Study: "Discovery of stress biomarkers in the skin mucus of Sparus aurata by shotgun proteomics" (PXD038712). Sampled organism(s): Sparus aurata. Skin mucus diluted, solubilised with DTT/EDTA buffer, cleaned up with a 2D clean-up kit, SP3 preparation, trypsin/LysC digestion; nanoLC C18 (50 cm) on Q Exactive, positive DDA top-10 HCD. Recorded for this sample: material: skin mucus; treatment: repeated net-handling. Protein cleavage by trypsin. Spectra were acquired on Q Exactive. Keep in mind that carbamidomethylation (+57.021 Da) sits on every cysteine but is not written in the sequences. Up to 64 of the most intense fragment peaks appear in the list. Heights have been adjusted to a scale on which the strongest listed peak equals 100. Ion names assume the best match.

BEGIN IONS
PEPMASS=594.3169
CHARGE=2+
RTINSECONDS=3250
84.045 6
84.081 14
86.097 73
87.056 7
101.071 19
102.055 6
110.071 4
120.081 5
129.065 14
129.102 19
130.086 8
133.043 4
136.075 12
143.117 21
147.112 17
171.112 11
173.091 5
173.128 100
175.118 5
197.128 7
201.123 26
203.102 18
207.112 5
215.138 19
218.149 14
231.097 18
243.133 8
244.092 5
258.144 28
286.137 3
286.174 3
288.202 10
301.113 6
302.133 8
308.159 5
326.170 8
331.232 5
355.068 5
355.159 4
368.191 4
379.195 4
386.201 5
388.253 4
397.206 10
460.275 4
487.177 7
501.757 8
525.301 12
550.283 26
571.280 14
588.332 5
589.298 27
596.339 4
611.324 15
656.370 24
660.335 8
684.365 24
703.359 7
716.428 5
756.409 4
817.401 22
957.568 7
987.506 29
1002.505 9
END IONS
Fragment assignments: 147.112 = y1, 218.149 = y2, 331.232 = y3, 460.275 = y4, 588.332 = y5, 703.359 = y6, 817.401 = y7, 987.506 = y9, 201.123 = b2, 258.144 = b3, 129.102 = y1-H2O, 130.086 = y1-NH3, 173.128 = a2, 143.117 = int. LG-CO, 171.112 = int. LG, 215.138 = int. EI-CO, 243.133 = int. EI, 244.092 = int. DQ, 487.177 = int. NDQE, 84.045 = immonium E-H2O, 84.081 = immonium K-NH3, 86.097 = immonium L/I, 87.056 = immonium N, 101.071 = immonium Q, 102.055 = immonium E
First choice: SLGLNDQEIAK (near certain)
Modified residues: none
Elemental formula: C50H86N14O19
Error: -0.1 ppm
Bond coverage: 9 of 10
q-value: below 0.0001
Source protein: Leucine--tRNA ligase, cytoplasmic (LARS1, A0A671UWT6)
Species: Sparus aurata
Probable co-eluting peptide: TEAAVNTILQK/2 at m/z 594.34, with 231.097 = b2, 302.133 = b3, 388.253 = y3, 716.428 = y6, 957.568 = y9